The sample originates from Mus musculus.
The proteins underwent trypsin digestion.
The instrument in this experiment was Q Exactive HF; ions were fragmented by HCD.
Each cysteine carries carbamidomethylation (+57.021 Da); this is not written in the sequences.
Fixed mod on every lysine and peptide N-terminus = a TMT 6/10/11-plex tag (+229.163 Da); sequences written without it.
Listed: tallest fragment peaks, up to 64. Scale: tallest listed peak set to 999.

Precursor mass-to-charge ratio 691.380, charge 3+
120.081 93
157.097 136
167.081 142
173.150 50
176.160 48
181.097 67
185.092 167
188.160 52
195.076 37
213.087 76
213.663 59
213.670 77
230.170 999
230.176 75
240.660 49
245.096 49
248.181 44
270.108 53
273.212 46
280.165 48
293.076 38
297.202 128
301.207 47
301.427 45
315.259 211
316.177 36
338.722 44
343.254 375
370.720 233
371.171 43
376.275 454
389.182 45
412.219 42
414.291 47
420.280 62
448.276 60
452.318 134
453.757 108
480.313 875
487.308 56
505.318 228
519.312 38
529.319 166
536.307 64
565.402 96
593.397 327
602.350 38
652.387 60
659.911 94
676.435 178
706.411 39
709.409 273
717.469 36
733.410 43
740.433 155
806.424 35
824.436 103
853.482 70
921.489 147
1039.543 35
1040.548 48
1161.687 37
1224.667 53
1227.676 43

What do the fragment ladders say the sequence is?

The uncharged mass of the precursor at m/z 691.380 (3+) is 2071.118 Da.

y ladder as read from the C-terminus, with water plus a proton (19.018) as the base:
y1 376.275: +357.257 = K(+229.16)
y2 505.318: +129.043 = E
y3 652.387: +147.069 = F
y4 709.409: +57.022 = G
y5 824.436: +115.027 = D
y6 921.489: +97.053 = P
Spacing between the final y ion and MH+: 1150.64 = a stretch of undetermined residues

b series, reading in from the N-terminus, initial value a proton (1.007):
b1 343.254: +342.247 = L/I with the terminal +229.16
b2 480.313: +137.059 = H
b3 593.397: +113.084 = L/I
b4 740.433: +147.036 = M(+15.99)

Between the cleavages of b 740.433 and y 921.489, by the precursor mass: 411.21 = a stretch of undetermined residues

These singly charged ions give only part of the sequence: LHLM[+15.9949]<411.21>PDGFEK. Mass does not tell L from I, so L stands for either.

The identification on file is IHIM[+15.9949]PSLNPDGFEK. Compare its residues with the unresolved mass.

411.21: PSLN, 411.212 by calculation
Whole peptide: calculated 2071.118 Da, measured 2071.118.

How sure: 0.99
Peak annotations: 120.08: immonium F; 157.10: int(PS-CO); 167.08: int(PS-H2O); 185.09: int(PS); 213.09: int(PD); 230.17: tag ion; 240.66: b(2)++; 245.10: int(M[+15.9949]P); 270.11: int(PDG); 297.20: b(3)++; 315.26: a(1)+; 343.25: b(1)+; 370.72: b(4)++; 376.28: y(1)+; 412.22: int(PSLN); 452.32: a(2)+; 453.76: b(6)-H2O++; 480.31: b(2)+; 487.31: y(2)-H2O+; 505.32: y(2)+; 565.40: a(3)+; 593.40: b(3)+; 652.39: y(3)+; 676.44: b(4)-CH4SO+; 709.41: y(4)+; 740.43: b(4)+; 806.42: y(5)-H2O+; 824.44: y(5)+; 921.49: y(6)+